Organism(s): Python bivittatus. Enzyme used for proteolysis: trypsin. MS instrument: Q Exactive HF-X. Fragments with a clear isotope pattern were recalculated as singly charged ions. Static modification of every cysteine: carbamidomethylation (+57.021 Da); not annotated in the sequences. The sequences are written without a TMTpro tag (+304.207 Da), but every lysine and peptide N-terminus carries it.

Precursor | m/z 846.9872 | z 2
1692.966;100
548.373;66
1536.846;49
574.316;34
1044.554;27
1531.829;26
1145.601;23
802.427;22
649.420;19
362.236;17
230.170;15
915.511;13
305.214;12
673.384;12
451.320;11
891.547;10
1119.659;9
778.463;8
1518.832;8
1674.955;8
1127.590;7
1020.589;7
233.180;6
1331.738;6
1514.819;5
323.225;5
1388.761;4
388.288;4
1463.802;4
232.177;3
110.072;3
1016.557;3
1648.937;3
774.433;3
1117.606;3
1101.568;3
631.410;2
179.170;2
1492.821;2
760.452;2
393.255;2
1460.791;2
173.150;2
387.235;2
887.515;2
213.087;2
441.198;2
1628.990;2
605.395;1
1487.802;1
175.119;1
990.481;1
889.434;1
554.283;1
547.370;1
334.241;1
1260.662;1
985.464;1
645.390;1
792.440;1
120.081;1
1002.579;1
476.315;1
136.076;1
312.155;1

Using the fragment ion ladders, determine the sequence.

The uncharged mass of the precursor at m/z 846.9872 (2+) is 1691.960 Da.

y series | from C-terminus | start H2O + H+ (19.018):
y1 451.320: +432.302 = K(+304.21)
y2 548.373: +97.053 = P
y3 649.420: +101.047 = T
y4 778.463: +129.043 = E
y5 891.547: +113.084 = L/I
y6 1020.589: +129.042 = E
y7 1119.659: +99.070 = V
y9 1331.738: +212.079 = perhaps D + P (order unknown)
MH+ - last y ion: 361.23 = G with the terminal +304.21

b series read N-terminus first; origin at a proton (1.007):
b1 362.236: +361.229 = G with the terminal +304.21
b3 574.316: +212.080 = perhaps D + P (order unknown)
b4 673.384: +99.068 = V
b5 802.427: +129.043 = E
b6 915.511: +113.084 = L/I
b7 1044.554: +129.043 = E
b8 1145.601: +101.047 = T
MH+ minus water minus the last b ion: 529.36 = perhaps K(+304.21) + P (order unknown)

That gives G(212.080 Da)VELETPK; these steps do not settle the rest. Leu and Ile weigh the same, so both are written L.

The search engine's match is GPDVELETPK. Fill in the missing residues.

The gap of 212.080 is PD, calculated 212.080.
Peptide mass: 1691.959 Da (calculated).

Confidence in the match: very strong, 99%
Fragment ions:
parent	1692.966
y2	548.373
b3	574.316
b7	1044.554
b8	1145.601
b5	802.427
y3	649.420
b1	362.236
b6	915.511
tag ion	305.214
b4	673.384
y1	451.320
y5	891.547
y7	1119.659
y4	778.463
b8-H2O	1127.590
y6	1020.589
y9	1331.738
a7	1016.557
a5	774.433
a8	1117.606
y3-H2O	631.410
y4-H2O	760.452
a6	887.515
int(PD)	213.087
int(PDVE)	441.198
int(PDVEL)	554.283
a1	334.241
a4	645.390
y6-H2O	1002.579
int(PDV)	312.155